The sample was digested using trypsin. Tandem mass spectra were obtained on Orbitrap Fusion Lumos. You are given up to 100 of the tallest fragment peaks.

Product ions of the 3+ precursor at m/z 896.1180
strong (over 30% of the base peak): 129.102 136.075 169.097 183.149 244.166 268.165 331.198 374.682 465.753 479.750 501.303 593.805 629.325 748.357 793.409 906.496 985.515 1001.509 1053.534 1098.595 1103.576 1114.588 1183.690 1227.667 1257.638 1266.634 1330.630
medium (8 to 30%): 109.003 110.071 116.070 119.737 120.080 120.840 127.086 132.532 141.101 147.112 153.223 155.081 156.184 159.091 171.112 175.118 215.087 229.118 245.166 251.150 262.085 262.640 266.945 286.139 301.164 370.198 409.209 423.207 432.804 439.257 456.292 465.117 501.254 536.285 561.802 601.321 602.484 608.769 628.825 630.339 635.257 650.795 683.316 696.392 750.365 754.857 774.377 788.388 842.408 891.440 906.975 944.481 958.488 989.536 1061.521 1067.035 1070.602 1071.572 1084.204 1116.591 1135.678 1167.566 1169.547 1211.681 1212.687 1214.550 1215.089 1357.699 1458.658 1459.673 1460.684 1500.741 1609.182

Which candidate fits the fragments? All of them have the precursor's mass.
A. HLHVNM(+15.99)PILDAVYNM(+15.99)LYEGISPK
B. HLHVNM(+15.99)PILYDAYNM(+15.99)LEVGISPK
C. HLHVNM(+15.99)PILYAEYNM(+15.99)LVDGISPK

A: HLHVNM(+15.99)PILDAVYNM(+15.99)LYEGISPK. Matched ions (b and y): 24 for A, 17 for B and 14 for C.

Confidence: 99%
Ions assigned: 147.112: y1 | 244.166: y2 | 331.198: y3 | 501.303: y5 | 630.339: y6 | 793.409: y7 | 906.496: y8 | 1053.534: y9 | 1167.566: y10 | 1330.630: y11 | 1500.741: y13 | 251.150: b2 | 601.321: b5 | 301.164: b5^2 | 748.357: b6 | 374.682: b6^2 | 423.207: b7^2 | 958.488: b8 | 479.750: b8^2 | 1071.572: b9 | 536.285: b9^2 | 593.805: b10^2 | 1257.638: b11 | 629.325: b11^2 | 129.102: y1-H2O | 989.536: y9-CH4SO | 1103.576: y10-CH4SO | 1266.634: y22-NH3^2 | 370.198: b3-H2O | 286.139: DAV internal | 439.257: PILD internal | 110.071: imm. H | 136.075: imm. Y